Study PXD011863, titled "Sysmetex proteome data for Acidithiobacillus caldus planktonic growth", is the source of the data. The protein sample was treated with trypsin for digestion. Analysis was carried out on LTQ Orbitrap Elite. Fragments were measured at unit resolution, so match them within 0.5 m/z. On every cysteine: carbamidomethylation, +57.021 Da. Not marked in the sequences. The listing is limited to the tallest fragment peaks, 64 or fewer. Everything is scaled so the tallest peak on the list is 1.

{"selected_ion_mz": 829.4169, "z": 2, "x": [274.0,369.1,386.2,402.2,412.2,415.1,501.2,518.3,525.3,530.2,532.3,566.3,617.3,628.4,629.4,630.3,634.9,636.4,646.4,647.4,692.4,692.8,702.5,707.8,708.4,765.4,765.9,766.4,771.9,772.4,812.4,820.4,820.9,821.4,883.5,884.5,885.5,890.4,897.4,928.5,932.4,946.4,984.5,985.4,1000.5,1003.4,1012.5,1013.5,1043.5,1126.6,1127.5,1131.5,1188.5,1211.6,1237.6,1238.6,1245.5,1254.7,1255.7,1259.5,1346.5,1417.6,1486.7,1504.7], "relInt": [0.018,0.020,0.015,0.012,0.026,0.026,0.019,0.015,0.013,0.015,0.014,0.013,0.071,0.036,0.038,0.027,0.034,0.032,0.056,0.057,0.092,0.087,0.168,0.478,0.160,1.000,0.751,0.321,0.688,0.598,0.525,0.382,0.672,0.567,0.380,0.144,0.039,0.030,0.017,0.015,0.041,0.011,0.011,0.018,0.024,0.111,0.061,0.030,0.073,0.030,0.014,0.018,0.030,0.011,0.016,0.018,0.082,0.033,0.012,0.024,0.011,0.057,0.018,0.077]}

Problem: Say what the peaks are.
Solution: {"369.1": "b_4-18", "532.3": "y_4", "628.4": "y_5-18", "629.4": "y_5-17", "636.4": "y_10^2", "646.4": "y_5", "692.4": "b_12^2", "692.8": "y_11^2", "771.9": "y_13^2", "820.4": "precursor-18^2", "883.5": "b_8", "884.5": "b_8 iso1", "890.4": "y_7", "1000.5": "y_8-18", "1012.5": "b_9", "1013.5": "b_9 iso1", "1126.6": "b_10", "1127.5": "b_10 iso1", "1254.7": "y_10-17", "1255.7": "y_10-17 iso1"}

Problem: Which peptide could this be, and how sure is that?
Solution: DASLPRQDENTRQK (almost certain)

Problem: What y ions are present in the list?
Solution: y4, y5, y7, y10, y11 and y13.